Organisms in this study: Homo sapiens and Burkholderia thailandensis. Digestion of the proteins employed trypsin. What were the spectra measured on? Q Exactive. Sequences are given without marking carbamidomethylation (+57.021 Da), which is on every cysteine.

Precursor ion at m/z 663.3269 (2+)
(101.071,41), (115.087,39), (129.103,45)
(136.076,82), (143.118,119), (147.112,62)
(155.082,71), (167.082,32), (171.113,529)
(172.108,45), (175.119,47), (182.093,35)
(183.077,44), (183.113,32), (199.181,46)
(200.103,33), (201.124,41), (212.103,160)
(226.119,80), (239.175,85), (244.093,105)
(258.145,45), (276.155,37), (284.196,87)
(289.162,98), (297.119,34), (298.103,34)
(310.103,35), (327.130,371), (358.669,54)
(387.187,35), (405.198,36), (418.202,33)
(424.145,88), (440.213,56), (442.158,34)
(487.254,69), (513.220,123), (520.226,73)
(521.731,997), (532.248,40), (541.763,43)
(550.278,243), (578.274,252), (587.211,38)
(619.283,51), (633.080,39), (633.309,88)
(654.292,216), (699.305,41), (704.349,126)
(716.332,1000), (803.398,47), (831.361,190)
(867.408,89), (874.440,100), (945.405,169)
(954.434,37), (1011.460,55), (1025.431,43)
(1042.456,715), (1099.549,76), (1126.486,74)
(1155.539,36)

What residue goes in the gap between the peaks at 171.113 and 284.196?
Between the peaks lies a gap of 113.083, matching leucine or isoleucine (L/I), for which the residue mass is 113.084.

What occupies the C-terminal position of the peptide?
Arginine, R.

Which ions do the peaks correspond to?
y1 at 175.119, y2 at 289.162, y3 at 418.202, y4 at 532.248, y5 at 619.283, y6 at 716.332, y6²⁺ at 358.669, y7 at 831.361, y8 at 945.405, y9 at 1042.456, y9²⁺ at 521.731, y10 at 1155.539, y10²⁺ at 578.274, b2 at 171.113, b3 at 284.196, y6-NH3 at 699.305, y9-NH3 at 1025.431, y9-NH3²⁺ at 513.220, a2 at 143.118, internal-PN at 212.103, internal-NE at 244.093, internal-PND at 327.130, internal-LPND at 440.213

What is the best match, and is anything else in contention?
1. VALPNDPSNENR [confident]

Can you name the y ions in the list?
y1, y2, y3, y4, y5, y6, y7, y8, y9 and y10.

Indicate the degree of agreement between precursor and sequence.
The calculated m/z comes out at 663.3258, for an error of +1.6 ppm.

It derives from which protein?
Lipoprotein (C7S16_3054, A0AAW9D3Y0, Burkholderia thailandensis), residues 133 to 144.